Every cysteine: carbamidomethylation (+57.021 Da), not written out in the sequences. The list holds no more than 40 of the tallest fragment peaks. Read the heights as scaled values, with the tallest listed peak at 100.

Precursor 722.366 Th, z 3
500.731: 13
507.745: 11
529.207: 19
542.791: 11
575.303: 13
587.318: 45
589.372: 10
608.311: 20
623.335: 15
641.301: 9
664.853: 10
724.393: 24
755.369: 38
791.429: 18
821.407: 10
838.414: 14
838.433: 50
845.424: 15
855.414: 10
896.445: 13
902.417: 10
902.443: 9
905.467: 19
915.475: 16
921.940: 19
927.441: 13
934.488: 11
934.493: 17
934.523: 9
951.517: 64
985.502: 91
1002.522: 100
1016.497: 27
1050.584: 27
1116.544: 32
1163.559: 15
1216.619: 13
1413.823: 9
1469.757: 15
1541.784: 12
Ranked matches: {"N(+0.98)EHFLIFNFPNSDISLTR": "more likely than not"}
Observed mass: 2164.076 Da
Ions assigned: y9 (1002.522) | y9-NH3 (985.502) | b6 (755.369) | b8 (1016.497) | y8 (905.467) | b4 (529.207) | y7 (791.429) | b9 (1163.559) | y10++ (575.303) | y5 (589.372) | b7 (902.443)

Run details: The sample originates from Chryseobacterium nematophagum. Enzyme used for proteolysis: trypsin. MS/MS acquired on timsTOF HT.